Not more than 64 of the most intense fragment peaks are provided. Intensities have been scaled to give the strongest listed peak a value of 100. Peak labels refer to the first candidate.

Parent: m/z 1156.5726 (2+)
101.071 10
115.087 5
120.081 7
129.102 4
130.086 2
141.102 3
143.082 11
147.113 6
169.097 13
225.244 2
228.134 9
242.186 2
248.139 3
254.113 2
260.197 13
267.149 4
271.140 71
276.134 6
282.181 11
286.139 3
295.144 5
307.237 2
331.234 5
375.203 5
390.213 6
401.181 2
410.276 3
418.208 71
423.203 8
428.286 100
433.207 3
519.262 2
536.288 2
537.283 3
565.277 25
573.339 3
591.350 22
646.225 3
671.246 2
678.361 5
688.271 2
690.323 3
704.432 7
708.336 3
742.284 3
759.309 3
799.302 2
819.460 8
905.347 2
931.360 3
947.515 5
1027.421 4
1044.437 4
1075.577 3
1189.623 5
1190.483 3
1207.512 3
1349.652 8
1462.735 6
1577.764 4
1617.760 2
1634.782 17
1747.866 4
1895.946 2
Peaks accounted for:
101.071	imm Q
115.087	a(1)
120.081	imm F
129.102	y(1)-H2O
130.086	y(1)-NH3
141.102	int. PA-CO
143.082	b(1)
147.113	y(1)
169.097	int. PA
242.186	y(2)-H2O
248.139	int. QF-CO
254.113	b(2)-NH3
260.197	y(2)
267.149	int. FF-CO
271.140	b(2)
276.134	int. QF
282.181	int. PAL
286.139	int. IGD
295.144	int. FF
331.234	y(3)
390.213	a(3)
401.181	b(3)-NH3
410.276	y(4)-H2O
418.208	b(3)
423.203	int. QFF
428.286	y(4)
433.207	int. FIGD
536.288	int. QFFI
537.283	a(4)
565.277	b(4)
591.350	y(5)
678.361	b(5)
704.432	y(6)
819.460	y(7)
947.515	y(8)
1075.577	y(9)
1189.623	y(10)
1349.652	y(11)
1462.735	y(12)
1577.764	y(13)
1617.760	y(14)-NH3
1634.782	y(14)
1747.866	y(15)
Possible identities: {"(carb)-VQFFIGDLC(cam)NQQDLYPALK": 0.85}
Elemental formula: C105H158N26O31S
Monoisotopic mass: 2311.1307 Da
Precursor error: -0.0 ppm
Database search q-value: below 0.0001
Protein: Sterol-4-alpha-carboxylate 3-dehydrogenase, decarboxylating (Nsdhl, Q9R1J0)
Protein positions: 67-85
Measured neutral mass: 2311.131 Da

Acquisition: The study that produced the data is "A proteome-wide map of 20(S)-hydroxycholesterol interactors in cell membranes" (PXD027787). Sample origin: Mus musculus. Recorded for this sample: strain: NIH3T3; material: cell lysate; extract: biotinylated 20(S)-hydroxycholesterol probe pulldown. Protease for the digest: trypsin. The fragments were produced by HCD.